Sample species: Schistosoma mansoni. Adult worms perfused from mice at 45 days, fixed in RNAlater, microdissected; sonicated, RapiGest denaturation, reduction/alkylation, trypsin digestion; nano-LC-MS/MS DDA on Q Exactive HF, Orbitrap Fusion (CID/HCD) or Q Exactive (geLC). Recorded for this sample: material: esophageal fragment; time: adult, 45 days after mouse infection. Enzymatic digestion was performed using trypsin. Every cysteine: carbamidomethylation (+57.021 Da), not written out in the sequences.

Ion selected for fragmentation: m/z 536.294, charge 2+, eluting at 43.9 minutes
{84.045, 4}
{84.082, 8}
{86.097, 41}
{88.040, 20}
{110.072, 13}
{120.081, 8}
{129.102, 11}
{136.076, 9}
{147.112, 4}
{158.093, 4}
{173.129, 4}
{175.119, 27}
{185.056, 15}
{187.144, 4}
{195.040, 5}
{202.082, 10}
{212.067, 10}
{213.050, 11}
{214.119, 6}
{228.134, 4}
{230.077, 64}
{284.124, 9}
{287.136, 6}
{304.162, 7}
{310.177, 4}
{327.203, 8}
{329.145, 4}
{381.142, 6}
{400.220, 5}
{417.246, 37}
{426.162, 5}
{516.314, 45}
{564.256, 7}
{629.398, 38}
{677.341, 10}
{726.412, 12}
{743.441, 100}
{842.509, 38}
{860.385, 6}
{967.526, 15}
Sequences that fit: {"DNVNLVLER": "almost certain"}
PTMs: none | Theoretical neutral mass: 1070.5720 Da | Intensity explained: 78% | Bonds covered: 7 of 8 | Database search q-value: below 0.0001 | Protein match: Putative synaptobrevin (G4V9V4) | Organism: Schistosoma mansoni | Residues whose order the peaks leave open: D1-N2
Annotated peaks:
{84.045, 4} = E-H2O immonium
{84.082, 8} = unassigned
{86.097, 41} = L/I immonium
{88.040, 20} = a1+
{110.072, 13} = unassigned
{120.081, 8} = unassigned
{129.102, 11} = unassigned
{136.076, 9} = unassigned
{147.112, 4} = unassigned
{158.093, 4} = y1-NH3+
{173.129, 4} = unassigned
{175.119, 27} = y1+
{185.056, 15} = unassigned
{187.144, 4} = unassigned
{195.040, 5} = unassigned
{202.082, 10} = a2+
{212.067, 10} = b2-H2O+
{213.050, 11} = b2-NH3+
{214.119, 6} = NV internal
{228.134, 4} = NL internal
{230.077, 64} = b2+
{284.124, 9} = unassigned
{287.136, 6} = y2-NH3+
{304.162, 7} = y2+
{310.177, 4} = unassigned
{327.203, 8} = VNL internal
{329.145, 4} = b3+
{381.142, 6} = unassigned
{400.220, 5} = y3-NH3+
{417.246, 37} = y3+
{426.162, 5} = b4-NH3+
{516.314, 45} = y4+
{564.256, 7} = unassigned
{629.398, 38} = y5+
{677.341, 10} = unassigned
{726.412, 12} = y6-NH3+
{743.441, 100} = y6+
{842.509, 38} = y7+
{860.385, 6} = unassigned
{967.526, 15} = unassigned